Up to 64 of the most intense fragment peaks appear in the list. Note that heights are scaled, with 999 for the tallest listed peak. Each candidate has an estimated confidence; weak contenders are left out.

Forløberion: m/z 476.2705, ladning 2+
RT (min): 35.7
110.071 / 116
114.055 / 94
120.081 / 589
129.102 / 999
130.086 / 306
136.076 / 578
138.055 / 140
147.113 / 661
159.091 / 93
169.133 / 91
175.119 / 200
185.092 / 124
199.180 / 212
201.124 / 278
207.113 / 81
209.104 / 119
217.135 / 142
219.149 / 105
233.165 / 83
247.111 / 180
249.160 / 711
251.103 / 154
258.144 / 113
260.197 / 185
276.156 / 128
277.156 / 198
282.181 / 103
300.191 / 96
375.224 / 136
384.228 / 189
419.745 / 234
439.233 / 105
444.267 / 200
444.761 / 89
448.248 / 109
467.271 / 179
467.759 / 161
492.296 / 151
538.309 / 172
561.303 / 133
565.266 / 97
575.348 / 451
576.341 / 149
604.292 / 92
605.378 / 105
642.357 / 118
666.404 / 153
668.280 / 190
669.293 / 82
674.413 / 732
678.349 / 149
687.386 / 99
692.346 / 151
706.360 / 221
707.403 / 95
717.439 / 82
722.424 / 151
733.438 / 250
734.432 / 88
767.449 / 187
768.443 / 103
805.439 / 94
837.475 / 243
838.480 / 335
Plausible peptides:
1) [Acetyl]-AATKFMLK, likely
Precursor neutral mass: 950.526 Da
Peak labels:
* 114.055 = b1
* 120.081 = imm. F
* 129.102 = y1-H2O
* 130.086 = y1-NH3
* 147.113 = y1
* 185.092 = b2
* 258.144 = a3
* 260.197 = y2
* 375.224 = y6-H2O^2+
* 384.228 = y6^2+
* 419.745 = y7^2+
* 467.271 = p-H2O^2+
* 467.759 = p-NH3^2+
* 538.309 = y4
* 561.303 = b5
* 666.404 = y5
* 692.346 = b6
* 767.449 = y6
* 805.439 = b7
* 838.480 = y7

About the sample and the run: Fragment spectra were generated by HCD and measured on Orbitrap Fusion ETD. Material: synthetic peptides.